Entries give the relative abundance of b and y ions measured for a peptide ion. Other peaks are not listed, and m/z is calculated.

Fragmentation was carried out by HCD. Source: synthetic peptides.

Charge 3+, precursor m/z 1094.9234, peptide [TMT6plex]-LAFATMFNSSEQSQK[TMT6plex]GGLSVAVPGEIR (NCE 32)
mz: 175.1190, rel_int: 250, ann: y1
mz: 288.2030, rel_int: 500, ann: y2
mz: 343.2543, rel_int: 500, ann: b1
mz: 414.2914, rel_int: 375, ann: b2
mz: 561.3598, rel_int: 250, ann: b3
mz: 571.3198, rel_int: 999, ann: y5
mz: 632.3969, rel_int: 250, ann: b4
mz: 733.4446, rel_int: 125, ann: b5
mz: 741.4254, rel_int: 125, ann: y7
mz: 864.4851, rel_int: 250, ann: b6
mz: 928.0336, rel_int: 250, ann: y16(2+)
mz: 1065.0587, rel_int: 125, ann: b15(2+)
mz: 1079.5869, rel_int: 125, ann: y19(2+)
mz: 1093.5695, rel_int: 125, ann: b16(2+)
mz: 1154.6528, rel_int: 125, ann: y12
mz: 1178.6222, rel_int: 125, ann: b18(2+)
mz: 1210.1426, rel_int: 125, ann: y21(2+)
mz: 1307.1910, rel_int: 250, ann: b21(2+)
mz: 1356.7252, rel_int: 375, ann: b22(2+)
mz: 1361.7052, rel_int: 125, ann: y24(2+)
mz: 1470.7579, rel_int: 250, ann: y26(2+)

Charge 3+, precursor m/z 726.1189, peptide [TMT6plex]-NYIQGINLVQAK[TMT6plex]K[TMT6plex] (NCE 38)
mz: 344.2131, rel_int: 599, ann: b1
mz: 376.2757, rel_int: 999, ann: y1
mz: 402.7890, rel_int: 240, ann: y3(2+)
mz: 466.8183, rel_int: 350, ann: y4(2+)
mz: 507.2765, rel_int: 729, ann: b2
mz: 516.3525, rel_int: 210, ann: y5(2+)
mz: 572.8945, rel_int: 200, ann: y6(2+)
mz: 620.3605, rel_int: 759, ann: b3
mz: 629.9160, rel_int: 350, ann: y7(2+)
mz: 686.4580, rel_int: 120, ann: y8(2+)
mz: 714.9688, rel_int: 290, ann: y9(2+)
mz: 733.5336, rel_int: 210, ann: y2
mz: 748.4191, rel_int: 549, ann: b4
mz: 778.9980, rel_int: 290, ann: y10(2+)
mz: 804.5707, rel_int: 400, ann: y3
mz: 805.4406, rel_int: 719, ann: b5
mz: 835.5401, rel_int: 130, ann: y11(2+)
mz: 901.0405, rel_int: 110, ann: b12(2+)
mz: 917.0718, rel_int: 90, ann: y12(2+)
mz: 918.5247, rel_int: 410, ann: b6
mz: 932.6293, rel_int: 539, ann: y4
mz: 1032.5675, rel_int: 360, ann: b7
mz: 1145.6516, rel_int: 140, ann: b8
mz: 1258.8247, rel_int: 170, ann: y7
mz: 1428.9303, rel_int: 80, ann: y9

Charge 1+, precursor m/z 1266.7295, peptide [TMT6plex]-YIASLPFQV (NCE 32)
mz: 246.1448, rel_int: 50, ann: y2
mz: 393.2336, rel_int: 280, ann: b1
mz: 490.2660, rel_int: 120, ann: y4
mz: 506.3176, rel_int: 300, ann: b2
mz: 577.3547, rel_int: 410, ann: b3
mz: 603.3501, rel_int: 30, ann: y5
mz: 664.3867, rel_int: 999, ann: b4
mz: 777.4708, rel_int: 519, ann: b5
mz: 874.5236, rel_int: 20, ann: b6
mz: 1021.5920, rel_int: 40, ann: b7
mz: 1149.6505, rel_int: 40, ann: b8

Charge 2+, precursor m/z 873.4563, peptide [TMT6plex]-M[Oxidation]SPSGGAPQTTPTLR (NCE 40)
mz: 175.1190, rel_int: 939, ann: y1
mz: 288.2030, rel_int: 190, ann: y2
mz: 377.2056, rel_int: 380, ann: b1
mz: 389.2507, rel_int: 30, ann: y3
mz: 457.2587, rel_int: 10, ann: y8(2+)
mz: 464.2376, rel_int: 130, ann: b2
mz: 486.3035, rel_int: 729, ann: y4
mz: 587.3511, rel_int: 270, ann: y5
mz: 641.8411, rel_int: 10, ann: y13(2+)
mz: 648.3224, rel_int: 20, ann: b4
mz: 685.3572, rel_int: 20, ann: y14(2+)
mz: 688.3988, rel_int: 160, ann: y6
mz: 705.3439, rel_int: 20, ann: b5
mz: 762.3654, rel_int: 110, ann: b6
mz: 816.4574, rel_int: 60, ann: y7
mz: 833.4025, rel_int: 260, ann: b7
mz: 913.5101, rel_int: 599, ann: y8
mz: 984.5472, rel_int: 100, ann: y9
mz: 1041.5687, rel_int: 130, ann: y10
mz: 1058.5138, rel_int: 20, ann: b9
mz: 1098.5902, rel_int: 330, ann: y11
mz: 1185.6222, rel_int: 180, ann: y12
mz: 1282.6750, rel_int: 999, ann: y13
mz: 1369.7070, rel_int: 410, ann: y14